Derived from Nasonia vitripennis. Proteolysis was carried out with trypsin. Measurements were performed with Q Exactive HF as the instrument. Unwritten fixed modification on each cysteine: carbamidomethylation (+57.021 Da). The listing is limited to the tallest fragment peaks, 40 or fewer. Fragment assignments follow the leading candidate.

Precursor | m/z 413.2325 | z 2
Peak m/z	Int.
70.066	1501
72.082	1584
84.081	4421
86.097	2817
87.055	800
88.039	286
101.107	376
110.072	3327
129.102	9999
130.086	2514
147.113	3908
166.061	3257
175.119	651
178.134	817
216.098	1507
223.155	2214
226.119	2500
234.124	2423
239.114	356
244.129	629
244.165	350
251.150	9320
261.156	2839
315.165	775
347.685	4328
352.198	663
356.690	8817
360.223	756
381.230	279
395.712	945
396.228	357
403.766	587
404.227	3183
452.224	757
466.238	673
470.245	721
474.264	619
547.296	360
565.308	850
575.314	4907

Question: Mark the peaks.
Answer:
  147.113 y1
  261.156 y2
  360.223 y3
  474.264 y4
  575.314 y5
  356.690 y6++
  251.150 b2
  352.198 b3
  466.238 b4
  565.308 b5
  129.102 y1-H2O
  130.086 y1-NH3
  244.129 y2-NH3
  347.685 y6-H2O++
  547.296 b5-H2O
  223.155 a2
  404.227 precursor-H2O++
  216.098 int. TN
  239.114 int. HT
  315.165 int. TNV
  452.224 int. HTNV
  72.082 immonium V
  84.081 immonium K-NH3
  86.097 immonium L/I
  87.055 immonium N
  101.107 immonium K
  110.072 immonium H

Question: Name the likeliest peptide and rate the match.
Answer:
#1 LHTNVNK - confident

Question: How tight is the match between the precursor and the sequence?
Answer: The theoretical m/z is 413.2325, which gives an error of 0.0 ppm.

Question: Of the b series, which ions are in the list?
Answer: b2, b3, b4 and b5.

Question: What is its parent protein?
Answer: Fatty acyl-CoA reductase (100115711, A0A7M7G670), residues 380 to 386.

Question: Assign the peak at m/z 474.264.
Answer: The peak at m/z 474.264 belongs to y4, i.e. the last 4 residues (NVNK), charge 1+.